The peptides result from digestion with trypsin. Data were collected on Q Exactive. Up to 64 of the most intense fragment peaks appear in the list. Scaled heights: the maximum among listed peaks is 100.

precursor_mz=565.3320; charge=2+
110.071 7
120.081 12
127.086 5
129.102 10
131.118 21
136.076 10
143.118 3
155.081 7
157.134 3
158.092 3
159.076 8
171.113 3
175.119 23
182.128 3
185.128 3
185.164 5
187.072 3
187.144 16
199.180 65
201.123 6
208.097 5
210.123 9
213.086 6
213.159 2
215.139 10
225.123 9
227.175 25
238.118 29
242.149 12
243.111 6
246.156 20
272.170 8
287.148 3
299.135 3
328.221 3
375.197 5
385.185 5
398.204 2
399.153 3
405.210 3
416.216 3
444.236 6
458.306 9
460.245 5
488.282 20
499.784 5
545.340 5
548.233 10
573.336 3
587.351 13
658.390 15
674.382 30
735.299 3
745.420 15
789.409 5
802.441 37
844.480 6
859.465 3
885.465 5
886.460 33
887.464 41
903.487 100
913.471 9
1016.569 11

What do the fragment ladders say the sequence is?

Precursor: m/z 565.3320; charge: 2+; neutral mass: 1128.649 Da.

Reading from the C-terminal end, the y series starts at water plus a proton (19.018):
y1 175.119: +156.101 = R
y2 246.156: +71.037 = A
y3 375.197: +129.041 = E
y4 488.282: +113.085 = L/I
y5 587.351: +99.069 = V
y6 658.390: +71.039 = A
y7 745.420: +87.030 = S
y8 802.441: +57.021 = G
y9 903.487: +101.046 = T
y10 1016.569: +113.082 = L/I
Delta mass, final y ion to intact peptide (MH+): 113.09 = L/I

The b series is read from the N-terminus and starts from a proton (1.007):
b2 227.175: +226.168 = tentatively L/I + L/I
b3 328.221: +101.046 = T

The peptide in the match is ILTGSAVIEAR, at 1128.650 Da by calculation. Note that the steps do not separate L from I.

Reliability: secure
Peak annotations: 903.487 y9, 199.180 a2, 802.441 y8, 886.460 y9-NH3, 227.175 b2, 175.119 y1, 488.282 y4, 246.156 y2, 187.144 internal LT-CO, 745.420 y7, 658.390 y6, 587.351 y5, 1016.569 y10, 215.139 internal LT, 159.076 internal TG, 185.164 internal VI-CO, 375.197 y3, 499.784 y10-H2O²⁺, 171.113 internal AV, 328.221 b3, 158.092 y1-NH3, 143.118 internal AV-CO, 213.159 internal VI